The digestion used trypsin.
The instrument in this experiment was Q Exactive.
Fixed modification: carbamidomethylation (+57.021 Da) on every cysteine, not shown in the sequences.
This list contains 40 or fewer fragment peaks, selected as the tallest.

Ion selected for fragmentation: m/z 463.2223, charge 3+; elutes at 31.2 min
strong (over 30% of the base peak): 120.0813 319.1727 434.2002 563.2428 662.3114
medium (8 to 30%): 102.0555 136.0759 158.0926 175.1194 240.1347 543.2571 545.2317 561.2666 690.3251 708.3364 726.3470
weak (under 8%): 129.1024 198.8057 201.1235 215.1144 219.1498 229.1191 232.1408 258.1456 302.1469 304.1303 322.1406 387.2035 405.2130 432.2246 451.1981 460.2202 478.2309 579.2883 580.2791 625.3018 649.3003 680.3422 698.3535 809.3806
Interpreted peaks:
175.1194 y1 +R
232.1408 y2 +G
319.1727 y3 +S
434.2002 y4 +D
563.2428 y5 +E
662.3114 y6 +V
809.3806 y7 +F
258.1456 b2 +EK
478.2309 b4 +GY
726.3470 b6 +TF
158.0926 y1-NH3
215.1144 y2-NH3
302.1469 y3-NH3
545.2317 y5-H2O
240.1347 b2-H2O
460.2202 b4-H2O
561.2666 b5-H2O
708.3364 b6-H2O
102.0555 a1
698.3535 a6
201.1235 internal VE-CO
229.1191 internal VE
304.1303 internal GYT-H2O
322.1406 internal GYT
120.0813 imm F
136.0759 imm Y
Best match: EKGYTFVEDSGR
Reliability: confident
Mods: none
Elemental formula: C60H90N16O22
Calculated mass: 1386.6416 Da
Error: +2.5 ppm
Cleavages seen: 9 of 11
From protein: Carbamate kinase (yqeA, A0A0B7GV03)
Residues: 144-155
Order not shown by the fragments: E1-K2, G3-Y4